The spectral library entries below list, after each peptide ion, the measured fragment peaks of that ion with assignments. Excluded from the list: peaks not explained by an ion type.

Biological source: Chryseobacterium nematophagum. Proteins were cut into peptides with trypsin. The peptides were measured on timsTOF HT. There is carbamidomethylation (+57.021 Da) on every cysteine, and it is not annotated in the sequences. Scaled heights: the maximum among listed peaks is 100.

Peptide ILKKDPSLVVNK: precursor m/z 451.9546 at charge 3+
{360.221, 55}(y3) {459.293, 59}(y4)
{500.293, 32}(y9²⁺) {564.342, 41}(y10²⁺)
{572.377, 37}(y5) {598.391, 69}(b5)
{659.407, 34}(y6) {739.440, 37}(y7-NH3)
{756.465, 100}(y7) {764.463, 31}(b7-H2O)
{782.479, 82}(b7) {871.488, 88}(y8)
{999.587, 38}(y9) {1127.676, 37}(y10)
{1240.762, 57}(y11)
Chance of being right: 99%